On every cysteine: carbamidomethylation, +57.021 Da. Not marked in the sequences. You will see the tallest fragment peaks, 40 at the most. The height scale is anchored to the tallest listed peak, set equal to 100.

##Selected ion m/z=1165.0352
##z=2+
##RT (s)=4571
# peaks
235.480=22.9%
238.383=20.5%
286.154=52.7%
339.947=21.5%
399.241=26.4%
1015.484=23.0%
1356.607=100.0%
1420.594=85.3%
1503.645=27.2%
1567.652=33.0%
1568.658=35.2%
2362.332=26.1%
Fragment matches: 286.154 b2; 399.241 b3; 1356.607 y14-CH4SO; 1420.594 y14; 1567.652 y15; 1568.658 y15 M+1
Match: VWLAEYFPEDSNGGNLSM(+15.99)AGR [about even, 60%]; else anything else [about even, 40%]
Neutral mass: 2328.056 Da

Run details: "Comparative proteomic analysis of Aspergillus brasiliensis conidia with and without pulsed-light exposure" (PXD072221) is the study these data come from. Sample organism: Aspergillus brasiliensis CBS 101740. Recorded for this sample: strain: CBS 101740; material: conidia; treatment: untreated control; dose: 0 J/cm2. For digestion, trypsin was used. Instrument for these spectra: Q Exactive HF.